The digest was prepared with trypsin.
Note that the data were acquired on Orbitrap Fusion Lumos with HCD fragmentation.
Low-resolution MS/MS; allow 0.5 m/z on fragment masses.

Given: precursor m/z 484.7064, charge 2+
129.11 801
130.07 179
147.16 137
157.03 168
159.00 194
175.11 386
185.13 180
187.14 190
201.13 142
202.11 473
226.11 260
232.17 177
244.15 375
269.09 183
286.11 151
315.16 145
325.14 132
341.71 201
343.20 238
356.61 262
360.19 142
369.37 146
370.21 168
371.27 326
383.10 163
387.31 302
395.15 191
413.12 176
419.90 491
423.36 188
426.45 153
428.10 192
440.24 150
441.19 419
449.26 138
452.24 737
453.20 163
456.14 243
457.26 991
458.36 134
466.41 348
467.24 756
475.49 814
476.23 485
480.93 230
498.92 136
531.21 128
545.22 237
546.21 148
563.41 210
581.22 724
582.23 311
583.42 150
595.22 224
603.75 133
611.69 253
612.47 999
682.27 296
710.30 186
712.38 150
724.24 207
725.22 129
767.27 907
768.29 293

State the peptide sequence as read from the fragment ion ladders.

Precursor: m/z 484.7064; charge: 2+; neutral mass: 967.398 Da.

Stepping through the y ions from the C-terminus, beginning from water plus a proton (19.018):
y1 175.11: +156.09 = R
y2 232.17: +57.06 = G
y3 395.15: +162.98 = Y
y4 452.24: +57.09 = G
y5 581.22: +128.98 = E
y6 710.30: +129.08 = E
y7 767.27: +56.97 = G
From the last y ion to the whole peptide (MH+): 201.14 = a mass that would fit N + S

Result: [gap 201.14]GEEGYGR, incomplete where a mass is shown.

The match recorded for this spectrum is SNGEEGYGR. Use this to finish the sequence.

SN accounts for the 201.14 gap (calc. 201.075).
Whole peptide: calculated 967.400 Da, measured 967.398.

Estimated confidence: 0.99
What each peak is: 175.11 = y1; 232.17 = y2; 395.15 = y3; 452.24 = y4; 581.22 = y5; 710.30 = y6; 767.27 = y7; 441.19 = y8++; 202.11 = b2; 185.13 = b2-NH3; 370.21 = b4-H2O; 475.49 = p-H2O++; 453.20 = y4 13C; 582.23 = y5 13C; 768.29 = y7 13C